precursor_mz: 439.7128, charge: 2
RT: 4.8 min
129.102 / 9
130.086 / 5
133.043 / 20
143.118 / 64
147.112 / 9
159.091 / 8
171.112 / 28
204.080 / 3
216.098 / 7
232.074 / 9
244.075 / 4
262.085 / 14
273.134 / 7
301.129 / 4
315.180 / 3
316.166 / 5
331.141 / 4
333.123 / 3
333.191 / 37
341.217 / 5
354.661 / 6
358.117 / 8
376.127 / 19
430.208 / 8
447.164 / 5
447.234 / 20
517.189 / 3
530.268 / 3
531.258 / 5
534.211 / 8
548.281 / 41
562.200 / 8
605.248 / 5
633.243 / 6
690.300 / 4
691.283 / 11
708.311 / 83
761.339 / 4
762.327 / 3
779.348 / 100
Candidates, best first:
1. VAC[Carbamidomethyl]TNWK (99%)
Mods: carbamidomethylation on C3
Chemical formula: C38H59N11O11S
Theoretical neutral mass: 877.4116 Da
Precursor mass error: -0.7 ppm
Bonds covered: 6 of 6
Neutral mass: 877.411 Da
Residues the ladder does not order: none
Fragment ions: 129.102 = y1-H2O | 130.086 = y1-NH3 | 133.043 = imm(C(cam)) | 143.118 = a2 | 147.112 = y1 | 159.091 = imm(W) | 171.112 = b2 | 204.080 = int AC[Carbamidomethyl]-CO | 216.098 = int TN | 232.074 = int AC[Carbamidomethyl] | 244.075 = int C[Carbamidomethyl]T-H2O | 262.085 = int C[Carbamidomethyl]T | 273.134 = int NW-CO | 301.129 = int NW | 315.180 = y2-H2O | 316.166 = y2-NH3 | 331.141 = b3 | 333.123 = int AC[Carbamidomethyl]T | 333.191 = y2 | 354.661 = y5++ | 358.117 = int C[Carbamidomethyl]TN-H2O | 376.127 = int C[Carbamidomethyl]TN | 430.208 = y3-NH3 | 447.164 = int AC[Carbamidomethyl]TN | 447.234 = y3 | 530.268 = y4-H2O | 531.258 = y4-NH3 | 548.281 = y4 | 690.300 = y5-H2O | 691.283 = y5-NH3 | 708.311 = y5 | 761.339 = y6-H2O | 762.327 = y6-NH3 | 779.348 = y6

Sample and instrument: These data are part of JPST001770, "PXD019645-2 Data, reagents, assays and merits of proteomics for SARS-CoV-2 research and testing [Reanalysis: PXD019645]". The proteins underwent trypsin digestion. The spectra were recorded on Orbitrap Fusion Lumos.